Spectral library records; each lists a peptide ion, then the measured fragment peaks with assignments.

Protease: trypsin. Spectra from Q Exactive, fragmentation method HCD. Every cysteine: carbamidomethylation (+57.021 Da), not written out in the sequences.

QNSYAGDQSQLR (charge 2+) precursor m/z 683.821
96.907 12
101.072 7 a1
129.102 14
133.043 14
136.076 67 Y immonium
141.102 6
169.097 17
175.119 32 y1
181.061 7
198.087 15
215.139 26
225.098 20 b2-H2O
226.082 31 b2-NH3
243.109 23 b2
244.165 20
288.203 6 y2
290.079 8
312.128 7 b3-H2O
313.114 19 b3-NH3
330.142 6 b3
385.155 8
430.173 14
431.157 17
448.182 20
458.167 13
476.178 21 b4-NH3
631.353 33 y5
666.304 7
667.842 14
674.815 23 precursor-H2O++
746.381 13 y6
763.342 7
775.873 17
803.401 100 y7
842.421 6
874.436 63 y8
909.450 14
913.450 7
1037.505 25 y9
1124.532 30 y10
Probability correct: 0.99

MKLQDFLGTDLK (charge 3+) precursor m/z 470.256
102.055 8
104.053 14 M immonium
110.071 12
120.081 100 F immonium
129.102 56 y1-H2O
130.086 14 y1-NH3
133.061 7
136.076 24
141.066 9
143.118 8 int(LG-CO)
147.113 29 y1
159.092 17
171.113 8 int(LG)
173.128 7
175.119 24
199.180 9
201.124 15 int(DL-CO)
227.176 7
229.119 7 int(DL)
229.155 10
233.164 9
235.107 27
242.150 9 int(LQ)
244.165 26
256.092 16 int(GTD-H2O)
260.142 7 b2
260.197 44 y2
274.103 21 int(GTD)
357.181 10
359.191 10
359.683 9
375.224 12 y3
387.187 13 int(LGTD)
476.272 9 y4
515.282 11 y5-H2O
533.293 74 y5
616.311 15 b5
646.379 25 y6
678.379 9
763.381 12 b6
Probability correct: 0.99

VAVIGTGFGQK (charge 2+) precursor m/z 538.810
84.045 12 Q-NH3 immonium
84.081 12 K-NH3 immonium
86.097 100 L/I immonium
87.056 9
101.071 9 Q immonium
104.053 12
110.071 15
120.081 14 F immonium
129.102 20 y1-H2O
136.075 13
143.118 44 a2
147.113 10 y1
166.060 7
171.112 56 b2
173.128 13
175.119 22
185.164 28 int(VI-CO)
207.123 7
212.103 15
213.160 8 int(VI)
225.159 15
232.140 41
235.119 43
243.108 10
270.181 27 b3
332.190 7 y3
342.176 14
348.201 7
405.232 15
453.761 21
553.274 14
559.319 24
617.324 7
666.354 7
672.402 31
675.388 7
694.351 35 y7
807.434 18 y8
809.454 10
906.512 13
Probability correct: 0.99

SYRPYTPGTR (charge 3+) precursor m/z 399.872
84.045 6
84.081 17
86.097 57
96.909 8
110.072 15
112.087 4 R-NH3 immonium
115.087 7
116.071 4
129.102 22
130.087 8
136.076 21 Y immonium
147.113 12
158.092 7 y1-NH3
175.119 23 y1
183.113 13
201.124 19
213.086 4
215.624 35 y4++
223.108 27 a2
229.117 4
233.128 6
246.156 4
303.213 4
320.166 23
333.188 31 y3
378.730 9
389.229 7
397.721 4
407.205 18 b3
413.214 9 y4-NH3
430.241 100 y4
474.266 20
484.771 14
612.289 4
624.270 7
639.325 17 a5
667.318 33 b5
740.367 7
750.356 6 b6-H2O
768.364 4 b6
Probability correct: 0.99

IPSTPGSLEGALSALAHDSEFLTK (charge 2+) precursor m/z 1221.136
175.118 20
183.149 16 a2
211.144 15 b2
248.160 15 y2
268.129 25 int(PST-H2O)
286.138 13 int(PST)
381.211 30 b4-H2O
399.224 29 b4
508.314 24 y4
640.335 14 b7
724.387 36 y6
839.415 21 y7
882.447 16 b9
967.468 14 b20++
976.468 42 y8
1010.517 15 b11
1022.020 100 y20++
1041.516 14
1047.507 39 y9
1072.546 20 y21++
1116.059 18 y22++
1160.589 20 y10
1164.584 45 y23++
1169.613 15
1203.114 18
1212.126 40 precursor-H2O++
1231.620 18 y11
1233.618 32
1318.663 43 y12
1374.703 17
1431.736 22 y13
1437.701 18
1438.714 35
1546.630 14
1559.801 50 y15
1688.853 33 y16
1689.833 19
1717.867 19 b18
2043.041 60 y20
2044.020 52
Probability correct: 0.99